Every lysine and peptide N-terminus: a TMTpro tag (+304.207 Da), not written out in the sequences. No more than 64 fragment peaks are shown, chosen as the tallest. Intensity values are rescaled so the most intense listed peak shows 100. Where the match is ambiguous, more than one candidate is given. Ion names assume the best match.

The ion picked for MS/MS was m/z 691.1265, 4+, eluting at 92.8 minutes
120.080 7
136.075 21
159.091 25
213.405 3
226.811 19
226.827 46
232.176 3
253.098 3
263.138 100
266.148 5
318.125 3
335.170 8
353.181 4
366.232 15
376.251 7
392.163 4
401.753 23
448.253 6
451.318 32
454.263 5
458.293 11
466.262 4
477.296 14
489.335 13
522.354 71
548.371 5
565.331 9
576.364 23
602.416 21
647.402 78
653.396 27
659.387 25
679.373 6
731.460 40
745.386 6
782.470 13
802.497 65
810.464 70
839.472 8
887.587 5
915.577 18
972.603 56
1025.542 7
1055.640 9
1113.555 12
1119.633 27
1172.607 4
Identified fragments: 451.32 [y1 +K] | 522.35 [y2 +A] | 653.40 [y3 +M] | 839.47 [y4 +W] | 1025.54 [y6 +GE] | 1172.61 [y7 +F] | 477.30 [b2 +TA] | 576.36 [b3 +V] | 647.40 [b4 +A] | 810.46 [b5 +Y] | 548.37 [a3] | 782.47 [a5] | 266.15 [PPA internal] | 353.18 [PPAS internal] | 466.26 [PPASL internal] | 565.33 [PPASLV internal] | 120.08 [imm F] | 136.08 [imm Y] | 159.09 [imm W]
Candidate: TAVAYPPASLVNTFGEWMAK
Posterior probability: 98%
Chemical formula: C116[13C]14H199N25[15N]4O34S; Theoretical neutral mass: 2760.4806 Da; Precursor mass error: -1.3 ppm; Matched intensity: 43%; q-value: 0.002; Order taken from the database: T1-A2, P6-T13, G15-E16

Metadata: The protease here was trypsin. Tandem mass spectra were obtained on Orbitrap Fusion Lumos.